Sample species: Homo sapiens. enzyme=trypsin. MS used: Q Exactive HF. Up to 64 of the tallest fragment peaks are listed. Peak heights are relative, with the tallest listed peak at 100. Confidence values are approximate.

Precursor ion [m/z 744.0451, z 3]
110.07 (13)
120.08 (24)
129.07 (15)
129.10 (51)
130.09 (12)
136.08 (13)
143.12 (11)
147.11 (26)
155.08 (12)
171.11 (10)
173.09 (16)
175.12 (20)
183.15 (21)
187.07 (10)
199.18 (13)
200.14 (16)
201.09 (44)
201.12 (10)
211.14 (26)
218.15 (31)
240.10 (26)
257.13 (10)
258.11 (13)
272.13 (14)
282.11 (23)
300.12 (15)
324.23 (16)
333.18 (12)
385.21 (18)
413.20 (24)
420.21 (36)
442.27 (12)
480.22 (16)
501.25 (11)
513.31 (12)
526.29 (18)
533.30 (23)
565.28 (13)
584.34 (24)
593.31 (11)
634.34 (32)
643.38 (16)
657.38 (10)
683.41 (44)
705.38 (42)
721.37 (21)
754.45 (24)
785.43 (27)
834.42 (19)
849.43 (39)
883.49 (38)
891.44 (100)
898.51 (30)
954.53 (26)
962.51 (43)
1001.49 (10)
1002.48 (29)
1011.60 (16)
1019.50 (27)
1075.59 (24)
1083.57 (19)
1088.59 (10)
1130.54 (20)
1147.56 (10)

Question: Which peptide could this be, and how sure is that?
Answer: AKLEAAVAEAEQQGEATLSDAK
Posterior probability: 99%

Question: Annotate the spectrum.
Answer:
- 891.44: y9
- 129.10: y1-H2O
- 683.41: b7
- 201.09: internal EA
- 705.38: y7
- 849.43: b17++
- 883.49: b9
- 420.21: y4
- 634.34: y6
- 218.15: y2
- 1002.48: y10-NH3
- 1019.50: y10
- 240.10: internal EQ-H2O
- 954.53: b10
- 147.11: y1
- 754.45: b8
- 584.34: b6
- 533.30: y5
- 1130.54: y11-NH3
- 1083.57: b11
- 834.42: y8
- 385.21: internal LEAA
- 173.09: internal AT
- 200.14: b2
- 272.13: internal EAA
- 258.11: internal EQ
- 565.28: y11-H2O++
- 155.08: internal AT-H2O
- 513.31: b5
- 333.18: y3
- 442.27: b4
- 130.09: y1-NH3
- 501.25: y10-H2O++
- 143.12: internal AV-CO
- 257.13: internal QQ
- 1147.56: y11
- 187.07: internal GE
- 171.11: internal AV
- 201.12: y2-NH3
- 1001.49: y10-H2O